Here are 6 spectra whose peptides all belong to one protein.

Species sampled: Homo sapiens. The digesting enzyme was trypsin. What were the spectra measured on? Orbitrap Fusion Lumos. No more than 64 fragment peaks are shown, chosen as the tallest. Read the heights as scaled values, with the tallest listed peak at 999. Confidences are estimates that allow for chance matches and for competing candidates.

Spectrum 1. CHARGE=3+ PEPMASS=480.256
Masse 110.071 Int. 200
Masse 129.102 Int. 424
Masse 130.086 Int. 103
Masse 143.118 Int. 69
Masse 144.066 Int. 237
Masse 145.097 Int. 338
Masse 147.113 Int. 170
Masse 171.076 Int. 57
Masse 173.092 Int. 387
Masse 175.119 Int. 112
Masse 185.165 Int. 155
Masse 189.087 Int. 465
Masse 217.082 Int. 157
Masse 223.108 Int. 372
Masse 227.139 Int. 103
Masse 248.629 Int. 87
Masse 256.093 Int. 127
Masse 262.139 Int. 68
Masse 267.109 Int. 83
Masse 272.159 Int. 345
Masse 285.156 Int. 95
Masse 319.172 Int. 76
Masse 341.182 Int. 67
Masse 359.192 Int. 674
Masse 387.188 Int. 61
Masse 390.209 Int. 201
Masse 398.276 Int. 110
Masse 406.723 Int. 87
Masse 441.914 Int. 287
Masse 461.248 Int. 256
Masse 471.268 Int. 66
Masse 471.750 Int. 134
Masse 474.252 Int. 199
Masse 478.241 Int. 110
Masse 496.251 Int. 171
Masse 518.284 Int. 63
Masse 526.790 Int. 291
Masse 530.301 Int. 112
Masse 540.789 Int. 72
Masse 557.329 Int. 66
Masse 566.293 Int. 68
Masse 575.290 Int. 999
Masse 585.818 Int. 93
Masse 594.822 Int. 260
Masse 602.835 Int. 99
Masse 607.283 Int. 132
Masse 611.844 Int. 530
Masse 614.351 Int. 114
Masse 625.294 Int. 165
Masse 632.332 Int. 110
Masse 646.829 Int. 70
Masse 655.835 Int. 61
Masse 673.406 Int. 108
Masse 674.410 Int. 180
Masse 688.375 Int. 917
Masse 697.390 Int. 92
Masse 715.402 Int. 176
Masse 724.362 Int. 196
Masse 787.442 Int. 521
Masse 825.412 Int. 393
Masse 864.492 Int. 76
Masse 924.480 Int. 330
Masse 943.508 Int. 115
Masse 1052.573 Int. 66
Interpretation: DTGIKVTVEHPDK - very high
Annotated peaks:
imm H	110.07
y1-H2O+	129.10
y1-NH3+	130.09
y1+	147.11
a2+	189.09
b2+	217.08
y4++	248.63
b3-H2O+	256.09
y2+	262.14
int EH	267.11
int TGI	272.16
y3-H2O+	341.18
y3+	359.19
b4+	387.19
int GIKV	398.28
y12+++	441.91
p-H2O+++	474.25
y4-H2O+	478.24
y4+	496.25
y9++	526.79
b10++	540.79
y11-H2O++	602.84
y5-H2O+	607.28
y11++	611.84
b6+	614.35
y5+	625.29
b12++	646.83
b7-H2O+	697.39
b7+	715.40
y6+	724.36
y7+	825.41
y8+	924.48
b9+	943.51
y9+	1052.57

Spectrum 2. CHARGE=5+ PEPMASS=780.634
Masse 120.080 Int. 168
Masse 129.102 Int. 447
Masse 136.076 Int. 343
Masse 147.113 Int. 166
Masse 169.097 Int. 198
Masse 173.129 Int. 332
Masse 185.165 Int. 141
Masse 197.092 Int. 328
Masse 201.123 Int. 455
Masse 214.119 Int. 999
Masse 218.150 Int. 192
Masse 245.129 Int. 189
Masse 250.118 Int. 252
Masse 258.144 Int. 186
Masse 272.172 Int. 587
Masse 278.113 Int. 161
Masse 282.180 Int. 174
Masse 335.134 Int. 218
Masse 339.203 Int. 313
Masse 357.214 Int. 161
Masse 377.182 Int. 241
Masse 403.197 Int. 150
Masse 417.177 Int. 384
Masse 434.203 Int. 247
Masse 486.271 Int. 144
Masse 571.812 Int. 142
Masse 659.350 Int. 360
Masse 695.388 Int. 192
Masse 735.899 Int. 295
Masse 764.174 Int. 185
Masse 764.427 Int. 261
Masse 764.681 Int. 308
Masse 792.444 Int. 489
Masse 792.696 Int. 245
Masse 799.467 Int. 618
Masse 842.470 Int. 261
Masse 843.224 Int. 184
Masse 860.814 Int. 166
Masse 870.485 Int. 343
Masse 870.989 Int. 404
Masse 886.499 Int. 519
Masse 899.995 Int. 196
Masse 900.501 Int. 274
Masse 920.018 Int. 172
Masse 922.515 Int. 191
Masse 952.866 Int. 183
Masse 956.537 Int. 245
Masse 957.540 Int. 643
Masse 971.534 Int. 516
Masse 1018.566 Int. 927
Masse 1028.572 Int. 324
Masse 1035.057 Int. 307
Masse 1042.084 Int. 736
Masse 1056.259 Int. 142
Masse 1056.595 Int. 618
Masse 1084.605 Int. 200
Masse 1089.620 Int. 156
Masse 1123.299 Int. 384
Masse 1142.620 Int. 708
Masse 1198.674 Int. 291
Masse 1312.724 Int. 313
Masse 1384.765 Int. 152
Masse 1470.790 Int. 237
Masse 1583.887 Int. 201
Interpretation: VNYGVTVLPTFKGQPSKPFVGVLSAGINAASPNKELAK - very high
Annotated peaks:
imm F	120.08
y1-H2O+	129.10
imm Y	136.08
y1+	147.11
b2-NH3+	197.09
y2-NH3+	201.12
b2+	214.12
y2+	218.15
int PF	245.13
int NY-CO	250.12
int KE	258.14
int NY	278.11
int NYG	335.13
int GVTV	357.21
b3+	377.18
b4-NH3+	417.18
b4+	434.20
y11++	571.81
int PTFKGQ	659.35
y15++	735.90
y16++	792.44
y7+	799.47
y26+++	860.81
y18++	870.49
y18++ isotope	870.99
y8+	886.50
b17-H2O++	900.00
b17-H2O++ isotope	900.50
y19++	920.02
y9+	957.54
y30+++	1018.57
y10+	1028.57
y21++	1042.08
y31+++	1056.26
y11+	1142.62
y13+	1312.72
y15+	1470.79
y16+	1583.89

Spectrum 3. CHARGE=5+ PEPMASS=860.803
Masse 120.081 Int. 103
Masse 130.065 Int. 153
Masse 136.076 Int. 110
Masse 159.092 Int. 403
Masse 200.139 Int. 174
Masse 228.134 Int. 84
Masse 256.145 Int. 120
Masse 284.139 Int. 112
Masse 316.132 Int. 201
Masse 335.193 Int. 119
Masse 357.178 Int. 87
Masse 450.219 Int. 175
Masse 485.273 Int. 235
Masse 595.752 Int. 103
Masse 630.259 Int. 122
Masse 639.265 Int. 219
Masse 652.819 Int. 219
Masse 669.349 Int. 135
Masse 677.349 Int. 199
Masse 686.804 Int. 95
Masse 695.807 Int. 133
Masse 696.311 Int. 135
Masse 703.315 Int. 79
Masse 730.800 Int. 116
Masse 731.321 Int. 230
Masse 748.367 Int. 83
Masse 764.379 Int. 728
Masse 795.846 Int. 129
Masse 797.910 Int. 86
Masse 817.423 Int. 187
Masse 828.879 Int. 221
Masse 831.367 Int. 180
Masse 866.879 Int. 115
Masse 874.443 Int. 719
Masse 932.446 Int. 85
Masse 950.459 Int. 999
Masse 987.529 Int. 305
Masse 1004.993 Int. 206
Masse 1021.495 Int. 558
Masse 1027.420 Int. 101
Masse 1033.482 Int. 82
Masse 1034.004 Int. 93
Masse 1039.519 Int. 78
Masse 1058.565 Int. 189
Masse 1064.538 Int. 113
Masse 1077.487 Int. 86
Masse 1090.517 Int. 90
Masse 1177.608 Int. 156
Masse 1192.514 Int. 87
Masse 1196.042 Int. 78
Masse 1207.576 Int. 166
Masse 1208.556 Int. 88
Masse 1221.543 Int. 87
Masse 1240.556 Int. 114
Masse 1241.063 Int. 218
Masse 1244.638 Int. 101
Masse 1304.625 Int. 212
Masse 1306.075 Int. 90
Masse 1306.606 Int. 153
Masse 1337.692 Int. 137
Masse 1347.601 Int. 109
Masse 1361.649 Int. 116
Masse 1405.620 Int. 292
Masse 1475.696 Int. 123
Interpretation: NKHMNADTDYSIAEAAFNKGETAMTINGPWAWSNIDTSK - very high
Annotated peaks:
imm F	120.08
imm Y	136.08
y3-H2O++	159.09
int IN-CO	200.14
int IN	228.13
int PW-CO	256.15
int PW	284.14
y3+	335.19
y4+	450.22
b10++	595.75
b11-H2O++	630.26
b11++	639.27
y11++	652.82
y6+	677.35
b12-H2O++	686.80
b12++	695.81
b12++ isotope	696.31
b13++	731.32
y7+	764.38
b14++	795.85
b15++	831.37
b16++	866.88
y8-H2O+	932.45
y8+	950.46
y9+	1021.50
b9+	1027.42
b22-H2O++	1196.04
y10+	1207.58
b33+++	1208.56
b23++	1240.56
b23++ isotope	1241.06
y11+	1304.63
b24++	1306.08
b25-H2O++	1347.60
y12+	1361.65
y13+	1475.70

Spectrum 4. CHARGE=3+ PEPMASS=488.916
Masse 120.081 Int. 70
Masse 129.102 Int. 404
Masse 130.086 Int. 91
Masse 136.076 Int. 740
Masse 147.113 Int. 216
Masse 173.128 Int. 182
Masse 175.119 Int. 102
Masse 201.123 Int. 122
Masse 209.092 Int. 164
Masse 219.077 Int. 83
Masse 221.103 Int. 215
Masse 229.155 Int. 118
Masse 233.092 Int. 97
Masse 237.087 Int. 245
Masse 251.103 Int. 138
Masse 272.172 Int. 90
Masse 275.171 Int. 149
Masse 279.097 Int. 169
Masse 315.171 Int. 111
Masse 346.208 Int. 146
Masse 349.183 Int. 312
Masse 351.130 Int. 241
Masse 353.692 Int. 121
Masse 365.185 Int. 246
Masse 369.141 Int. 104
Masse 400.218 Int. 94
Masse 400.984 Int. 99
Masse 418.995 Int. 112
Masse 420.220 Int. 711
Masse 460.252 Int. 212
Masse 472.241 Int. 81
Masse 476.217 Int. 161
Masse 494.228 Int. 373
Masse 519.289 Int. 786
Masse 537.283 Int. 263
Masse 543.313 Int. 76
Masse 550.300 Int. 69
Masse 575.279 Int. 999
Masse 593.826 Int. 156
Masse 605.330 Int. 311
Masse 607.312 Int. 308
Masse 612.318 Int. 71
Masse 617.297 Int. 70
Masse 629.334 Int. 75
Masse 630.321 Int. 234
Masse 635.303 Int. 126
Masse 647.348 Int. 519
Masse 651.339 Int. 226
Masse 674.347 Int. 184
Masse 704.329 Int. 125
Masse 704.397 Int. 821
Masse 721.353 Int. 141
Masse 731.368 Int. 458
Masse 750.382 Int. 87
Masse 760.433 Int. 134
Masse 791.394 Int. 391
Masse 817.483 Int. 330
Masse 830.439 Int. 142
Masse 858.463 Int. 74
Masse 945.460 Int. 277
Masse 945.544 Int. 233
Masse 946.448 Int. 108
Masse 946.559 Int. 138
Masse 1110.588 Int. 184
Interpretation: YDIKDVGVDNAGAK - very high
Annotated peaks:
y1-H2O+	129.10
y1-NH3+	130.09
imm Y	136.08
y1+	147.11
y2-NH3+	201.12
a2+	251.10
y3+	275.17
b2+	279.10
y4+	346.21
int KDVG	400.22
y5+	460.25
int DIKD	472.24
y11++	537.28
y6+	575.28
y12++	593.83
a5+	607.31
b5-H2O+	617.30
b5+	635.30
y13++	651.34
y7+	674.35
y8+	731.37
b7+	791.39
y9+	830.44
y10+	945.46
Looks chimeric with: KAIYEVLQVASSR (3+), giving y1+ 175.12, y3+ 349.18, y4+ 420.22, y5+ 519.29, b5+ 605.33, y6+ 647.35, b6+ 704.40, y7+ 760.43, b7+ 817.48, b8+ 945.54

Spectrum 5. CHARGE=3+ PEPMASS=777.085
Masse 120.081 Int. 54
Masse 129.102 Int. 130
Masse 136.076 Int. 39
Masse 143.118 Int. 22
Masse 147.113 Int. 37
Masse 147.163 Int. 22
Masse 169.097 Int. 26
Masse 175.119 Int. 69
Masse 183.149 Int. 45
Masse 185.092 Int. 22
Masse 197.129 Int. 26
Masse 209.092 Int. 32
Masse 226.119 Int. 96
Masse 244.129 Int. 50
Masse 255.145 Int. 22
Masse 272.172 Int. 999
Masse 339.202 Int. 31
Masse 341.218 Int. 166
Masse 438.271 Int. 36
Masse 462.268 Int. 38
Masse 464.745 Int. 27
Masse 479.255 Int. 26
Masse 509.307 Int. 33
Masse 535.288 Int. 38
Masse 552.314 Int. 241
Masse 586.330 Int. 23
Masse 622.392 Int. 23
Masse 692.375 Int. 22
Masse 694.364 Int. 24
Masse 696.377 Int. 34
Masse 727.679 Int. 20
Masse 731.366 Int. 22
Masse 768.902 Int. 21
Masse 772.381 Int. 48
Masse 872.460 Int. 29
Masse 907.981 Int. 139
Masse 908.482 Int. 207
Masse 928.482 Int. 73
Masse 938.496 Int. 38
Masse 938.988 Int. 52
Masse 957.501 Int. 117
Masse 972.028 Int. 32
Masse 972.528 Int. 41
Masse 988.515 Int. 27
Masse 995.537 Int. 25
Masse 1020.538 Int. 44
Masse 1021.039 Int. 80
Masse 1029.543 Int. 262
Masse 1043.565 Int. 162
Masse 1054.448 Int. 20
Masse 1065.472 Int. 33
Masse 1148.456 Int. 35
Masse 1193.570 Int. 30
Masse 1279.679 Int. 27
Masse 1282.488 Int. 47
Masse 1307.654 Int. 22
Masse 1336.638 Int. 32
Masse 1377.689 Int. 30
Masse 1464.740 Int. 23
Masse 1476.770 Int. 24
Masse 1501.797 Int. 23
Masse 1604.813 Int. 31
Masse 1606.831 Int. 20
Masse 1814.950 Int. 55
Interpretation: DKPLGAVALKSYEEELAKDPR - very high
Annotated peaks:
imm Y	136.08
y1+	175.12
b2-H2O+	226.12
b2+	244.13
y2-NH3+	255.15
y2+	272.17
int PLGA	339.20
int LGAV	341.22
int PLGAV	438.27
y8++	479.26
int PLGAVA	509.31
y5+	586.33
b16++	872.46
b17++	907.98
b17++ isotope	908.48
y17++	938.50
y8+	957.50
b18++	972.03
b18++ isotope	972.53
b19-H2O++	1020.54
b19-H2O++ isotope	1021.04
b19++	1029.54
y19++	1043.57
y11+	1336.64
y12+	1464.74
b14+	1501.80
b17+	1814.95

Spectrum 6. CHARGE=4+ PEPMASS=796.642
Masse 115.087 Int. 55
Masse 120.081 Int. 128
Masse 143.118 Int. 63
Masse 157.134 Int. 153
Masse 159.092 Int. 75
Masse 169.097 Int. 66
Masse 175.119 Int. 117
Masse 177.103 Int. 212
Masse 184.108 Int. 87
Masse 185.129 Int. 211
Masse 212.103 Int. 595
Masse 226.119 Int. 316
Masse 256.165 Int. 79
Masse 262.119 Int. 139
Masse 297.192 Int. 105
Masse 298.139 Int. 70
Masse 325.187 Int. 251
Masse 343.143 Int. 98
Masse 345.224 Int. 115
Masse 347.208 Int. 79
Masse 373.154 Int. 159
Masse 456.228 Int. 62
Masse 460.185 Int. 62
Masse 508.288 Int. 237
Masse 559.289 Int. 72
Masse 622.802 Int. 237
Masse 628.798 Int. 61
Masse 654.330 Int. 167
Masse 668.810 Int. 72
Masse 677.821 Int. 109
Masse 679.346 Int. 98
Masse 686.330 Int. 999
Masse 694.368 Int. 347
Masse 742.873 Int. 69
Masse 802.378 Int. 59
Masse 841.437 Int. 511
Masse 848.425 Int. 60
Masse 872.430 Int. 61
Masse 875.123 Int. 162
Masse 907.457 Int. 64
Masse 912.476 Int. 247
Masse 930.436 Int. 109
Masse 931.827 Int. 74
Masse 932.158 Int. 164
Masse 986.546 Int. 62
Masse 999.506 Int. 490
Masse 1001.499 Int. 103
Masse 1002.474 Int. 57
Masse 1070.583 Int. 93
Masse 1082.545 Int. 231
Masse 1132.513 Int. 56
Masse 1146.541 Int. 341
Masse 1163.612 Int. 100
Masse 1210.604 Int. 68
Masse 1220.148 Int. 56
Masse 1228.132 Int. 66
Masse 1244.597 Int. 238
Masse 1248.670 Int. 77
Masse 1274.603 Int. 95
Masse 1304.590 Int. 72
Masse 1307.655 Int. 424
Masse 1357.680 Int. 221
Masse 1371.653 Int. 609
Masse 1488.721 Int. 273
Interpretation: IAATMENAQKGEIMPNIPQM(ox)SAFWYAVR - very high
Annotated peaks:
imm F	120.08
a2+	157.13
imm W	159.09
y1+	175.12
int PN-CO	184.11
b2+	185.13
int PN	212.10
int PQ	226.12
b3+	256.17
int PNI	325.19
int MPN	343.14
y3+	345.22
int PQM(ox)	373.15
int IMPN	456.23
int PQM(ox)S	460.19
y4+	508.29
b12++	622.80
y10-H2O++	628.80
y11-CH4SO++	654.33
y11-NH3++	677.82
b13++	679.35
y11++	686.33
y5+	694.37
y12++	742.87
b8+	802.38
y6+	841.44
y14++	848.43
y7+	912.48
b9+	930.44
y8+	999.51
y9-CH4SO+	1082.55
y9+	1146.54
y10-CH4SO+	1210.60
b12+	1244.60
y10+	1274.60
y11-CH4SO+	1307.66
b13+	1357.68
y11+	1371.65
b14+	1488.72

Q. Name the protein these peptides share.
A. Maltose/maltodextrin-binding periplasmic protein (malE, P0AEX9, Escherichia coli).

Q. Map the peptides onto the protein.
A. DTGIKVTVEHPDK (56-68), YDIKDVGVDNAGAK (202-215), NKHMNADTDYSIAEAAFNKGETAMTINGPWAWSNIDTSK (227-265), VNYGVTVLPTFKGQPSKPFVGVLSAGINAASPNKELAK (266-303), DKPLGAVALKSYEEELAKDPR (322-342), IAATMENAQKGEIMPNIPQMSAFWYAVR (343-370).

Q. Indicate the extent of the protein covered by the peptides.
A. In residues: 153 of 396, or 39%.